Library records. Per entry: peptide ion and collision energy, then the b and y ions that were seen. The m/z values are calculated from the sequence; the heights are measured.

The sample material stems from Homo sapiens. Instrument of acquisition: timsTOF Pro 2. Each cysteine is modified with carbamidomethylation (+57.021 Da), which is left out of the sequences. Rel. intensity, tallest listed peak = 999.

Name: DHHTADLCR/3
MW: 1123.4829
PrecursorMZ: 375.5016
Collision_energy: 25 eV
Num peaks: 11
246.104 56 b(4)++
253.093 232 b(2)+
335.150 999 y(2)+
390.152 360 b(3)+
448.234 461 y(3)+
491.200 170 b(4)+
562.237 189 b(5)+
563.261 408 y(4)+
634.298 163 y(5)+
677.264 88 b(6)+
735.345 37 y(6)+

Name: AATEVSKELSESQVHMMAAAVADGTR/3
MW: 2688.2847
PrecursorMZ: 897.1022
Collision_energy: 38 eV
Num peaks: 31
333.188 410 y(3)+
373.172 410 b(4)+
519.252 350 y(5)+
559.272 460 b(6)+
615.790 659 y(12)++
616.804 649 b(12)++
618.321 649 y(6)+
687.367 230 b(7)+
689.358 410 y(7)+
760.395 110 y(8)+
798.897 260 b(15)++
816.410 400 b(8)+
831.432 599 y(9)+
837.390 250 y(16)++
864.417 290 b(16)++
929.494 589 b(9)+
929.937 999 b(17)++
937.448 729 y(18)++
962.472 120 y(10)+
965.456 539 b(18)++
1000.974 100 b(19)++
1001.970 410 y(19)++
1066.017 120 y(20)++
1086.027 250 b(21)++
1093.513 509 y(11)+
1109.533 100 y(21)++
1159.067 839 y(22)++
1179.059 270 b(23)++
1230.572 699 y(12)+
1232.600 549 b(12)+
1360.659 539 b(13)+

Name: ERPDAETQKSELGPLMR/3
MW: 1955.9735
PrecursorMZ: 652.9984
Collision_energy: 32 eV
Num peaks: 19
400.183 463 b(7)++
498.231 227 b(4)+
515.789 318 y(9)++
516.296 654 y(4)+
569.268 109 b(5)+
571.775 318 b(10)++
573.318 545 y(5)+
630.342 427 y(11)++
636.297 699 b(11)++
686.402 999 y(6)+
692.839 291 b(12)++
698.310 500 b(6)+
799.358 100 b(7)+
815.444 182 y(7)+
891.938 218 b(16)++
902.476 554 y(8)+
927.417 327 b(8)+
1055.512 263 b(9)+
1271.586 91 b(11)+

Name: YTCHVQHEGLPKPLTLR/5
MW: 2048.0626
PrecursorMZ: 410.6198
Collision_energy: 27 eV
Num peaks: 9
364.245 490 y(6)++
389.251 646 y(3)+
395.171 607 b(6)++
502.335 999 y(4)+
528.222 235 b(8)++
599.388 274 y(5)+
661.276 196 b(5)+
824.535 235 y(7)+
926.394 215 b(7)+

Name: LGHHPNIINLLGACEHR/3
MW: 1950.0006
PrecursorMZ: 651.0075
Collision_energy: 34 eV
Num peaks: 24
308.172 553 b(3)+
365.158 542 y(6)++
385.209 563 b(7)++
441.220 255 y(3)+
441.751 755 b(8)++
445.231 372 b(4)+
478.243 255 y(8)++
498.772 978 b(9)++
555.314 319 b(10)++
601.251 680 y(4)+
611.856 117 b(11)++
656.326 255 b(6)+
672.288 255 y(5)+
729.310 999 y(6)+
769.410 276 b(7)+
822.425 861 y(14)++
842.394 234 y(7)+
882.494 924 b(8)+
955.478 223 y(8)+
996.537 128 b(9)+
1069.521 500 y(9)+
1109.621 117 b(10)+
1182.605 489 y(10)+
1295.689 414 y(11)+

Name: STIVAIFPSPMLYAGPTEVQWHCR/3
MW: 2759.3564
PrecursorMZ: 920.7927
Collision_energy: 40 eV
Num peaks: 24
302.171 378 b(3)+
335.150 84 y(2)+
401.239 269 b(4)+
443.211 227 y(6)++
472.209 504 y(3)+
472.277 999 b(5)+
585.361 470 b(6)+
635.293 588 y(10)++
658.288 428 y(4)+
732.429 84 b(7)+
752.344 604 y(12)++
786.346 92 y(5)+
885.415 101 y(6)+
922.932 235 y(15)++
966.448 823 y(16)++
1014.975 546 y(17)++
1088.509 562 y(18)++
1115.505 210 y(8)+
1145.051 395 y(19)++
1180.569 353 y(20)++
1212.558 445 y(9)+
1269.579 512 y(10)+
1340.616 487 y(11)+
1503.680 294 y(12)+

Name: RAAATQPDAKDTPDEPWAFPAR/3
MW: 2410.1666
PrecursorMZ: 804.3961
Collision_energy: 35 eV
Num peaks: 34
246.156 792 y(2)+
343.209 456 y(3)+
370.220 775 b(4)+
422.727 723 y(7)++
441.725 233 b(9)++
471.267 233 b(5)+
487.248 95 y(8)++
490.277 224 y(4)+
563.286 999 b(11)++
593.288 86 y(10)++
599.326 190 b(6)+
613.810 810 b(12)++
643.812 431 y(11)++
719.850 413 b(14)++
747.394 215 y(6)+
765.373 215 y(13)++
784.371 655 b(15)++
800.891 431 y(14)++
811.406 207 b(8)+
844.446 517 y(7)+
882.443 224 b(9)+
906.931 413 y(16)++
925.937 353 b(17)++
973.489 542 y(8)+
1010.538 190 b(10)+
1083.516 233 b(20)++
1088.516 474 y(9)+
1092.521 95 y(20)++
1125.565 233 b(11)+
1185.569 336 y(10)+
1226.612 86 b(12)+
1286.616 250 y(11)+
1401.643 86 y(12)+
1567.735 86 b(15)+

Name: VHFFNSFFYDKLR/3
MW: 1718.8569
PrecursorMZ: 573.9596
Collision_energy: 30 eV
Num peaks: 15
347.698 521 y(5)++
384.203 565 b(3)+
416.298 478 y(3)+
494.766 500 y(7)++
531.271 673 b(4)+
531.325 478 y(4)+
595.277 119 b(9)++
645.314 608 b(5)+
694.388 695 y(5)+
732.346 250 b(6)+
841.457 782 y(6)+
879.415 250 b(7)+
988.525 282 y(7)+
1075.557 228 y(8)+
1189.600 999 y(9)+

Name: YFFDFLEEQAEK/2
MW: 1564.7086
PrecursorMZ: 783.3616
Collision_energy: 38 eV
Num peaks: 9
311.139 519 b(2)+
347.193 999 y(3)+
604.294 879 y(5)+
733.336 739 y(6)+
833.387 539 b(6)+
846.420 220 y(7)+
993.489 939 y(8)+
1108.516 500 y(9)+
1255.584 480 y(10)+

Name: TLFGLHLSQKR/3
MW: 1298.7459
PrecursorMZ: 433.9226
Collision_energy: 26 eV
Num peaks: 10
384.727 394 y(6)++
431.272 409 y(3)+
441.269 151 y(7)++
469.780 999 y(8)++
518.305 878 y(4)+
543.314 939 y(9)++
631.389 363 y(5)+
768.448 197 y(6)+
881.532 394 y(7)+
938.553 833 y(8)+

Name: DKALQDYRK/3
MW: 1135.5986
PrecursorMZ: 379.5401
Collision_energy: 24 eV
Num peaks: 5
303.214 999 y(2)+
315.166 190 b(3)+
466.277 689 y(3)+
581.304 362 y(4)+
709.363 396 y(5)+

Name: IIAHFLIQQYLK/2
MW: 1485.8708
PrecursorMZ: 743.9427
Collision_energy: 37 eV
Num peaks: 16
423.260 355 y(3)+
435.271 999 b(4)+
551.319 60 y(4)+
582.340 307 b(5)+
679.377 554 y(5)+
695.424 463 b(6)+
792.461 66 y(6)+
808.508 162 b(7)+
905.545 138 y(7)+
936.567 289 b(8)+
1052.614 259 y(8)+
1064.625 175 b(9)+
1189.673 66 y(9)+
1227.688 78 b(10)+
1260.710 295 y(10)+
1373.794 60 y(11)+

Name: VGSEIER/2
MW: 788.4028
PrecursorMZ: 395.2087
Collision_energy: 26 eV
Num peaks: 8
244.129 43 b(3)+
304.162 22 y(2)+
417.246 481 y(3)+
486.256 69 b(5)+
546.288 195 y(4)+
615.298 43 b(6)+
633.320 617 y(5)+
690.342 999 y(6)+

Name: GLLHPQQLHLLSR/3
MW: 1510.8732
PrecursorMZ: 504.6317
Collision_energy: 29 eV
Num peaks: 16
313.193 701 y(5)++
375.235 583 y(3)+
387.716 309 b(7)++
421.256 238 b(4)+
488.319 725 y(4)+
512.788 285 b(9)++
546.320 856 y(9)++
614.849 999 y(10)++
625.378 785 y(5)+
646.367 297 b(6)+
738.462 274 y(6)+
774.426 119 b(7)+
866.521 571 y(7)+
887.510 309 b(8)+
994.579 309 y(8)+
1091.632 511 y(9)+